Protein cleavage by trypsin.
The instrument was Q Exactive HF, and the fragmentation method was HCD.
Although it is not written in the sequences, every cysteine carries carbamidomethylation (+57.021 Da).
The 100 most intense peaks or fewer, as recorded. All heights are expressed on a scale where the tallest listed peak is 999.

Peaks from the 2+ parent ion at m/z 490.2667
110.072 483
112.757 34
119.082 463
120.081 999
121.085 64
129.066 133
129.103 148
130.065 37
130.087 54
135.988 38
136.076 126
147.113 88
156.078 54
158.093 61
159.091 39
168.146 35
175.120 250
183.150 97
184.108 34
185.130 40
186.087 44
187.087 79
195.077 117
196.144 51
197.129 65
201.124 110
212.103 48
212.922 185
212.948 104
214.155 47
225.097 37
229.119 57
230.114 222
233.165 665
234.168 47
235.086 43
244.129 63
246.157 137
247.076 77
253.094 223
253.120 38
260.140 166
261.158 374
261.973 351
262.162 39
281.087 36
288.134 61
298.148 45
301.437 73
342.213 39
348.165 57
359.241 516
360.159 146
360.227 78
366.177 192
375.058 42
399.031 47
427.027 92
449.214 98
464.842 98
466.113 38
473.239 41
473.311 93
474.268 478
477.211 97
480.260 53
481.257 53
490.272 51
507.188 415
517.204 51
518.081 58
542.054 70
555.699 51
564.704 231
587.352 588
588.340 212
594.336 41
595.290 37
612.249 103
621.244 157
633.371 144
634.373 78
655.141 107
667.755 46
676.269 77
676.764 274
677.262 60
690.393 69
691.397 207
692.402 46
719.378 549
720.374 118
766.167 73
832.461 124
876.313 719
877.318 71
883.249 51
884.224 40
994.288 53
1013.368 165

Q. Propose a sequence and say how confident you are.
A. FLMDLVNK (prob. 0.99)

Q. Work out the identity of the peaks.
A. imm F at 120.081 | imm F isotope at 121.085 | y1-H2O at 129.103 | y1-NH3 at 130.087 | y1 at 147.113 | a2 at 233.165 | a2 isotope at 234.168 | y2-NH3 at 244.129 | b2 at 261.158 | b2 isotope at 262.162 | y3-H2O at 342.213 | LMD internal at 360.159 | y3 at 360.227 | y4 at 473.311 | precursor-H2O^2 at 481.257 | precursor^2 at 490.272 | y5 at 588.340 | b6 at 719.378 | y7 at 832.461

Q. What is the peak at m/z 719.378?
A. Peak at m/z 719.378, assigned b6: the first 6 residues (FLMDLV), charge 1+.

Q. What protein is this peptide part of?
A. Eukaryotic translation initiation factor 3 subunit F (eif3f, A0A8M1NXK7), residues 223 to 230.

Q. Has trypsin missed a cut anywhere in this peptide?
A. Missed cleavages: none.